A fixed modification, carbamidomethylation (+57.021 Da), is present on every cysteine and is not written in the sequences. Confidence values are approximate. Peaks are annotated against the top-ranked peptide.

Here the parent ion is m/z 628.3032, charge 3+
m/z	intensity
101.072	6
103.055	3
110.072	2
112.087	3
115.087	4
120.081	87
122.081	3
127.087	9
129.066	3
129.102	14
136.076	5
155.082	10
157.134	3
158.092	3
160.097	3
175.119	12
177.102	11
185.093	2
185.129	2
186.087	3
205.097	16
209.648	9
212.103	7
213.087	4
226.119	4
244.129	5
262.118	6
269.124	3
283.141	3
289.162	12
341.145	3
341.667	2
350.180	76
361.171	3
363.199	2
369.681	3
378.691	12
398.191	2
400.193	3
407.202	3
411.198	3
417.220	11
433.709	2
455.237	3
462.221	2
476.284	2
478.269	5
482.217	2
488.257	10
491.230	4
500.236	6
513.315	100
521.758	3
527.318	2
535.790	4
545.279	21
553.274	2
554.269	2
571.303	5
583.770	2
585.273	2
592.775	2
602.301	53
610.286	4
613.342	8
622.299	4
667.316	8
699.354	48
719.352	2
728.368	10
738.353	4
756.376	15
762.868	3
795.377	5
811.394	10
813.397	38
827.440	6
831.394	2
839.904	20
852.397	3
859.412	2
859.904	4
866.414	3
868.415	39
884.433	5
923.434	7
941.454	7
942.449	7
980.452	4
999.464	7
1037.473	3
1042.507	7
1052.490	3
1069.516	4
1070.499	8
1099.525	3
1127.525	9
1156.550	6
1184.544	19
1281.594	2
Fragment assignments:
- y1, 175.119
- y3, 289.162
- y4, 417.220
- y5, 488.257
- y6, 545.279
- y9, 756.376
- y9 2+, 378.691
- y10, 813.397
- y10 2+, 407.202
- y11, 884.433
- y12, 941.454
- y13, 1069.516
- y16 2+, 719.352
- y17 2+, 762.868
- y18 2+, 811.394
- y19 2+, 839.904
- y20 2+, 868.415
- b2, 205.097
- b3, 262.118
- b6, 602.301
- b7, 699.354
- b7 2+, 350.180
- b9, 942.449
- b10, 999.464
- b10 2+, 500.236
- b11, 1070.499
- b12, 1127.525
- b13, 1184.544
- b13 2+, 592.775
- b14, 1281.594
- y1-NH3, 158.092
- y4-NH3, 400.193
- y19-NH3 2+, 831.394
- y20-H2O 2+, 859.412
- y20-NH3 2+, 859.904
- b6-NH3, 585.273
- b7-NH3 2+, 341.667
- b10-H2O 2+, 491.230
- b11-H2O, 1052.490
- b13-H2O 2+, 583.770
- a2, 177.102
- a11, 1042.507
- a12, 1099.525
- a13, 1156.550
- prec-H2O 3+, 622.299
- int. GP-CO, 127.087
- int. GA, 129.066
- int. GP, 155.082
- int. PS, 185.093
- int. QG, 186.087
- int. GGP, 212.103
- int. PD, 213.087
- int. GGPG, 269.124
- int. AGGP, 283.141
- int. PDQ, 341.145
- int. PGGAQ, 411.198
- int. PSRPD, 553.274
- Imm-Q, 101.072
- Imm-R-NH3, 112.087
- Imm-F, 120.081
Proposed sequence: FGGPSRPDQGAGGPGGAQGGR [very high, 99%]
Modified residues: none
Formula: C77H119N29O27
Error: +2.5 ppm
Intensity explained: 72%
Bond coverage: 19 of 20
Precursor neutral mass: 1881.888 Da
Order taken from the database: none

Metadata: This one is from Macrostomum lignano. The sample: strain: DV1. The digesting enzyme was trypsin. Instrument: Q Exactive (fragmentation by HCD).